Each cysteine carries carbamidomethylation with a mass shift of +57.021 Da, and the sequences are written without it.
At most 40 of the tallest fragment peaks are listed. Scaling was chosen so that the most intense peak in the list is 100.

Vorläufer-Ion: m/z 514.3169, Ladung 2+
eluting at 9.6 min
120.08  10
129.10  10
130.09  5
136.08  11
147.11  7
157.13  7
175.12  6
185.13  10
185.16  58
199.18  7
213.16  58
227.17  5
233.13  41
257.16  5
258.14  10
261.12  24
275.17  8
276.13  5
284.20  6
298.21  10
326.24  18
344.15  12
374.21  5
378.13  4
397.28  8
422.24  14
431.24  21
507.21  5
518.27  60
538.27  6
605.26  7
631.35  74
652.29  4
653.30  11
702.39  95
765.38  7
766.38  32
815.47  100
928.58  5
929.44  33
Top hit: VLLALSGQAR
Probability: 99%
Mods: none | Calculated monoisotopic mass: 1026.6186 Da | Intensity explained: 67% | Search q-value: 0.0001 | Residues whose order the peaks leave open: V1-L2, Q8-A9
Ions assigned:
120.08  10 n/a
129.10  10 n/a
130.09  5 n/a
136.08  11 n/a
147.11  7 n/a
157.13  7 int. LA-CO
175.12  6 y1
185.13  10 int. LA
185.16  58 a2
199.18  7 int. LL-CO
213.16  58 b2
227.17  5 int. LL
233.13  41 n/a
257.16  5 n/a
258.14  10 int. LSG
261.12  24 n/a
275.17  8 n/a
276.13  5 n/a
284.20  6 n/a
298.21  10 int. LLA
326.24  18 b3
344.15  12 n/a
374.21  5 y3
378.13  4 n/a
397.28  8 b4
422.24  14 n/a
431.24  21 y4
507.21  5 n/a
518.27  60 y5
538.27  6 n/a
605.26  7 n/a
631.35  74 y6
652.29  4 n/a
653.30  11 n/a
702.39  95 y7
765.38  7 n/a
766.38  32 n/a
815.47  100 y8
928.58  5 n/a
929.44  33 n/a

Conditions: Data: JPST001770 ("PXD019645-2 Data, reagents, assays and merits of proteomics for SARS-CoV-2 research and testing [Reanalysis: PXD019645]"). Protein digestion was performed with trypsin. Measured on Orbitrap Fusion Lumos.